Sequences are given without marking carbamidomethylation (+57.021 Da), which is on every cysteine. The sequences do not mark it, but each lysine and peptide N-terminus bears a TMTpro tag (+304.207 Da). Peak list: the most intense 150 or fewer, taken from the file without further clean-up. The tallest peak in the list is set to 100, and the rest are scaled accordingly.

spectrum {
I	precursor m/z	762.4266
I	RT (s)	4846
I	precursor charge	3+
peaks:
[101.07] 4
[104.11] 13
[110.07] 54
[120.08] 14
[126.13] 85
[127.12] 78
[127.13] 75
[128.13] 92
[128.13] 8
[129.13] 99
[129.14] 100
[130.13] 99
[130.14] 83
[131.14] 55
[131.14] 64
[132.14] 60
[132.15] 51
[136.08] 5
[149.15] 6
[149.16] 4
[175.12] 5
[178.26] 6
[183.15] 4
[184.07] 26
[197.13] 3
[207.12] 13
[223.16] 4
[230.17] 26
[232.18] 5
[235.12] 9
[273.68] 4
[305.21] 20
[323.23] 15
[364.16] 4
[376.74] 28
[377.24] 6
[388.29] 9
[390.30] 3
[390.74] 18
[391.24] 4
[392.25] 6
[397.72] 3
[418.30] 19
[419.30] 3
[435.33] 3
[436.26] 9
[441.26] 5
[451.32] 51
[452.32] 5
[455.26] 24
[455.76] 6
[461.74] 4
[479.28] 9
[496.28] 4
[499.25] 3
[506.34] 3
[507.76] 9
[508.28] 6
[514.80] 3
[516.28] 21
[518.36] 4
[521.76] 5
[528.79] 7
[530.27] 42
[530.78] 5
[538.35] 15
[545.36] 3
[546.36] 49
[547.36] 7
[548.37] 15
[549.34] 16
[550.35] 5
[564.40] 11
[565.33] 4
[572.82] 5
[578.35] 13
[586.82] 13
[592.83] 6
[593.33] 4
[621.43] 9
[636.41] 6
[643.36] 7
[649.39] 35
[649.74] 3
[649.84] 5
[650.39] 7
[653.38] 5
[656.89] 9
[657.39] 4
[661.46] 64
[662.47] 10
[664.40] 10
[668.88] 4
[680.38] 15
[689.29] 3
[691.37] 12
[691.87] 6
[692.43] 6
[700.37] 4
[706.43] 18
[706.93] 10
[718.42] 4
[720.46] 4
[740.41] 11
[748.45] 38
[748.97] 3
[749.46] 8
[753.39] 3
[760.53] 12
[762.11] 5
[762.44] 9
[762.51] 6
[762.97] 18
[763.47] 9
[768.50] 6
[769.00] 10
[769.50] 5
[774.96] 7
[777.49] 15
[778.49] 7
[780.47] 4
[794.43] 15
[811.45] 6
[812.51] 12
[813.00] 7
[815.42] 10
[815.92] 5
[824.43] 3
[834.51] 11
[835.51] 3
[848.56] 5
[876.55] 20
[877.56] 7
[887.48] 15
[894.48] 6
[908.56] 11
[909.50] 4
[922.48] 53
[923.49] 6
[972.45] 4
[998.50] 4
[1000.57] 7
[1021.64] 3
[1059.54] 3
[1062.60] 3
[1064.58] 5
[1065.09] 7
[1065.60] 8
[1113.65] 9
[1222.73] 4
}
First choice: MLMNQHILIFSDSK
Match probability: 0.99
PTMs: only the fixed ones
Monoisotopic mass: 2284.2569 Da
Explained intensity: 57%
Cleavages seen: 13 of 13
Organism: Mus musculus
Fragment matches: 129.14: reporter, 129.13: reporter, 130.13: reporter, 128.13: reporter, 126.13: reporter, 130.14: reporter, 127.12: reporter, 127.13: reporter, 131.14: reporter, 132.14: reporter, 131.14: reporter, 110.07: imm(H), 922.48: b5, 132.15: reporter, 451.32: y1, 530.27: b6²⁺, 305.21: tag ion, 549.34: b2, 794.43: b4, 887.48: y5, 538.35: y2, 680.38: b3, 120.08: imm(F), 586.82: b7²⁺, 740.41: y4, 1113.65: y7, 436.26: b1, 128.13: reporter, 643.36: b8²⁺, 1000.57: y6, 894.48: a5, 923.49: b5 isotope, 530.78: b6²⁺ isotope, 653.38: y3, 452.32: y1 isotope, 521.76: b6-NH3²⁺, 101.07: imm(Q), 1059.54: b6

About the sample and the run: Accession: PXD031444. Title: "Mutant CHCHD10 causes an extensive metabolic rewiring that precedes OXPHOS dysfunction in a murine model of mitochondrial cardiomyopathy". Source organism: Mus musculus. The sample: material: heart. Proteolysis: trypsin. Mass spectrometer: Orbitrap Fusion Lumos. Fragmentation method: HCD.